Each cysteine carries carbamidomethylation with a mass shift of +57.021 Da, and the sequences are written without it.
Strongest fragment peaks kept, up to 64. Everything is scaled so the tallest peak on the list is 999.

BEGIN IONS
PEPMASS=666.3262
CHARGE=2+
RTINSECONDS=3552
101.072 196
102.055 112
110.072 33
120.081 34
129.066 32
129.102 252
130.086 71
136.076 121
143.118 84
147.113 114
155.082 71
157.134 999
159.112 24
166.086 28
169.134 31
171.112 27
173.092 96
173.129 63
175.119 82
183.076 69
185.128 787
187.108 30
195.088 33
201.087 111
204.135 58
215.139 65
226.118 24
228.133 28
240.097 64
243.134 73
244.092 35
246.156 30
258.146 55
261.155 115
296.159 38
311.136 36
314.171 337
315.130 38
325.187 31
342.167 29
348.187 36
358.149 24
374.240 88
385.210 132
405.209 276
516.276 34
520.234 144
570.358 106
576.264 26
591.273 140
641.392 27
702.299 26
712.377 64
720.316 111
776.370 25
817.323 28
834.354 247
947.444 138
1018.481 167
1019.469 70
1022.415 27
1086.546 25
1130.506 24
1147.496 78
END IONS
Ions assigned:
147.113 y(1) +K
261.155 y(2) +N
348.187 y(3) +S
405.209 y(4) +G
520.234 y(5) +D
591.273 y(6) +A
720.316 y(7) +E
834.354 y(8) +N
947.444 y(9) +L
1018.481 y(10) +A
185.128 b(2) +AL
314.171 b(3) +E
385.210 b(4) +A
129.102 y(1)-H2O
130.086 y(1)-NH3
702.299 y(7)-H2O
296.159 b(3)-H2O
157.134 a(2)
173.092 int EA-CO
183.076 int EA-H2O
201.087 int EA
215.139 int LE-CO
228.133 int LN
243.134 int LE
244.092 int NE
315.130 int NEA
102.055 E immonium
Peptide candidates:
1. ALEALNEADGSNK (99%)
Modified residues: none | Formula: C54H90N16O23 | Error: +1.0 ppm | Share of listed intensity explained: 72% | Backbone bonds with an ion: 11 of 12 | Protein: H15 domain-containing protein (LOC100802642, I1MBW3) | Protein positions: 22-34 | Observed mass: 1330.638 Da

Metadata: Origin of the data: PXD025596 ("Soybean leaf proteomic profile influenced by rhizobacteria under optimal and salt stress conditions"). Source organism: Glycine max. Leaf protein extracted with a plant total protein kit after methanol/acetone washes, tryptic digestion, shotgun LC-MS/MS on Orbitrap, Mascot search against soybean RefSeq. Conditions of this sample: material: leaf; setting: growth chamber, vermiculite; time: 28 days after planting. Proteins were digested with trypsin. Acquisition was done on Q Exactive HF.